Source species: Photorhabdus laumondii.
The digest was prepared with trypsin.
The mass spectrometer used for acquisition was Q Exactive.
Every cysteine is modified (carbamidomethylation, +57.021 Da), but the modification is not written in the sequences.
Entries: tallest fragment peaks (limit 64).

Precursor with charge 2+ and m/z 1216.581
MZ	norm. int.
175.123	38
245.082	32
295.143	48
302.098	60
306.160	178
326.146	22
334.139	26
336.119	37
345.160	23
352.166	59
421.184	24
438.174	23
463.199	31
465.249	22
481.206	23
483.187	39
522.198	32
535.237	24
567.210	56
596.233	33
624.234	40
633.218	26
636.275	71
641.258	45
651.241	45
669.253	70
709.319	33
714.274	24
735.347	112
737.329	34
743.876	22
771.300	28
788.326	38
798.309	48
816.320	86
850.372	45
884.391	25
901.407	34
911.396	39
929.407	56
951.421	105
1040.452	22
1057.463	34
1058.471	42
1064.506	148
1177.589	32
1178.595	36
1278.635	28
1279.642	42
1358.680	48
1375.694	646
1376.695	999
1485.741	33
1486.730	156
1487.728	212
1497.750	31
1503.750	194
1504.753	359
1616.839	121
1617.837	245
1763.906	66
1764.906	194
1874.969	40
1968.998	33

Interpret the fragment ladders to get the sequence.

The precursor has m/z 1216.581 and charge 2+, which gives a neutral mass of 2431.147 Da.

y ladder (C-terminus first), start = water + proton (19.018):
y2 306.160: +287.142 = a gap that may be M + R, or T + W (this step gives no order)
y3 421.184: +115.024 = D
y4 535.237: +114.053 = N
y5 636.275: +101.038 = T
y6 735.347: +99.072 = V
y7 850.372: +115.025 = D
y8 951.421: +101.049 = T
y9 1064.506: +113.085 = L/I
y10 1177.589: +113.083 = L/I
y11 1278.635: +101.046 = T
y12 1375.694: +97.059 = P
y13 1503.750: +128.056 = Q
y14 1616.839: +113.089 = L/I
y15 1763.906: +147.067 = F
Interval from the last y ion to the full peptide (MH+): 668.25 = a stretch that the mass alone does not identify

b series, read from the N-terminus, starting from a proton (1.007):
b(n) 336.119: +335.112 = a stretch that the mass alone does not identify
b(n) 669.253: +333.134 = a gap that may be F + W, or M(+15.99) + W (this step gives no order)
b(n) 816.320: +147.067 = F
b(n) 929.407: +113.087 = L/I
b(n) 1057.463: +128.056 = Q

That gives (335.112 Da)(333.134 Da)FLQPTLLTDVTND(287.142 Da); these steps do not settle the rest. L = Leu or Ile.

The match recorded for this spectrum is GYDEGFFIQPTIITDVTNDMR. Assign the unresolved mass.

335.112: GYD, 335.112 by calculation
333.134: EGF, 333.132 by calculation
287.142: MR, 287.142 by calculation
Calculated mass 2431.137 Da; observed 2431.147 Da.

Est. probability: 99%
Ions assigned: {"245.082": "int(DE)", "295.143": "int(FF)", "302.098": "int(DEG)", "306.160": "y2", "334.139": "int(EGF)", "336.119": "b3", "352.166": "int(GFF)", "421.184": "y3", "465.249": "int(GFFI)", "481.206": "int(EGFF)", "535.237": "y4", "636.275": "y5", "641.258": "a6", "651.241": "b6-H2O", "669.253": "b6", "735.347": "y6", "788.326": "a7", "798.309": "b7-H2O", "816.320": "b7", "850.372": "y7", "901.407": "a8", "911.396": "b8-H2O", "929.407": "b8", "951.421": "y8", "1057.463": "b9", "1058.471": "b9 13C", "1064.506": "y9", "1177.589": "y10", "1178.595": "y10 13C", "1278.635": "y11", "1279.642": "y11 13C", "1358.680": "y12-NH3", "1375.694": "y12", "1376.695": "y12 13C", "1485.741": "y13-H2O", "1486.730": "y13-NH3", "1487.728": "y13-NH3 13C", "1503.750": "y13", "1616.839": "y14", "1763.906": "y15"}